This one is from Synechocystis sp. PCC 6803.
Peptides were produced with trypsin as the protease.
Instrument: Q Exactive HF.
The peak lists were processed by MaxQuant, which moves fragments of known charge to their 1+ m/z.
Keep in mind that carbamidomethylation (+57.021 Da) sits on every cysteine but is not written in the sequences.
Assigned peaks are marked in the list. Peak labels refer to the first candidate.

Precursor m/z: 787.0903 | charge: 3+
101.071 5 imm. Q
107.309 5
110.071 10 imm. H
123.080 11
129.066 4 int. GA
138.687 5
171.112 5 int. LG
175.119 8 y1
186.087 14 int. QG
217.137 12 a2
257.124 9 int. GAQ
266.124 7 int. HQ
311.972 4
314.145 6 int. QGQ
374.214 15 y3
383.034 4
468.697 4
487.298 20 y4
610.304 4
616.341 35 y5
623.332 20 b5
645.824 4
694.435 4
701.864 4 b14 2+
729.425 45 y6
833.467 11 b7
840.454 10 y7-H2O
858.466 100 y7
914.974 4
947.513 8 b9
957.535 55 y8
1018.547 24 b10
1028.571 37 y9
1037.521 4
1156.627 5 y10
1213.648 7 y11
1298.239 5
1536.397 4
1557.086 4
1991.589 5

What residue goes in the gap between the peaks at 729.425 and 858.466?
The gap equals 129.041 and corresponds to glutamate (E), which has a residue mass of 129.043.

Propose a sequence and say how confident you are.
1. IMIHQPLGGAQGQAVEIEIQAR (very strong)

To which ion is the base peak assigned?
Identity of m/z 858.466: y7 - the last 7 residues (EIEIQAR), charge 1+.

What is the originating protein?
ATP-dependent Clp protease proteolytic subunit 2 (clpP2, Q59993), residues 140 to 161.